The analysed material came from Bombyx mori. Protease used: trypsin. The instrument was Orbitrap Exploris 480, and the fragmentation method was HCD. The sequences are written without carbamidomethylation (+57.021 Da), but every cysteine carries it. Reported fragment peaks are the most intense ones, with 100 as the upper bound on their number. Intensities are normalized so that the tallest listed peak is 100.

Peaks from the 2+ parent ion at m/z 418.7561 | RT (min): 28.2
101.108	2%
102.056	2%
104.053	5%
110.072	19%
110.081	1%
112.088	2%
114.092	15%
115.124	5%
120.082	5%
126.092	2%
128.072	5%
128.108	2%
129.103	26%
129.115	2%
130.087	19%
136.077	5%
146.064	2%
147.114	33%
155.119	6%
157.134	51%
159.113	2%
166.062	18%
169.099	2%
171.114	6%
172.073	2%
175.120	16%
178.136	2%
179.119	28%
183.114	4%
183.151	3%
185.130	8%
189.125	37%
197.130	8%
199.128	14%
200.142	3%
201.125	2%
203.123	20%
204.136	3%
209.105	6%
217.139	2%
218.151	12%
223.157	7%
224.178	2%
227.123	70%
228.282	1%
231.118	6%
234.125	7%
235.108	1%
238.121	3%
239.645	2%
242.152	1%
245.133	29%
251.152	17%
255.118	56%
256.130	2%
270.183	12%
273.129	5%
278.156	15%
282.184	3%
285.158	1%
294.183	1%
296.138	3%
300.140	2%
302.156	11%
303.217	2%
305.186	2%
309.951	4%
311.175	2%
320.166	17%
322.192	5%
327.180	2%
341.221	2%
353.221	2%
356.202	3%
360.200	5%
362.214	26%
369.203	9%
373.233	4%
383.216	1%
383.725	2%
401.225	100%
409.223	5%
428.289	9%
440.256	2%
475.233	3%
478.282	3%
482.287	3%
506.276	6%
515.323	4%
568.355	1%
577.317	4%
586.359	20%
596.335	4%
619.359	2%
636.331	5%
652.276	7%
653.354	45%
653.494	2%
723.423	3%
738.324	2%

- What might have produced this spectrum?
  IHASPIAK, probability 0.99

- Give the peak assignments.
  147.114 y1+, 218.151 y2+, 428.289 y4+, 515.323 y5+, 586.359 y6+, 723.423 y7+, 362.214 y7++, 251.152 b2+, 322.192 b3+, 409.223 b4+, 506.276 b5+, 619.359 b6+, 129.103 y1-H2O+, 130.087 y1-NH3+, 200.142 y2-H2O+, 201.125 y2-NH3+, 568.355 y6-H2O+, 223.157 a2+, 478.282 a5+, 101.108 immonium K, 110.072 immonium H

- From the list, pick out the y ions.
  y1, y2, y4, y5, y6 and y7.

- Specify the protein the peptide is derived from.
  26S proteasome regulatory ATPase subunit 10B (733024, Q1HPL0), residues 322 to 329.

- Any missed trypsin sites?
  Count: 0.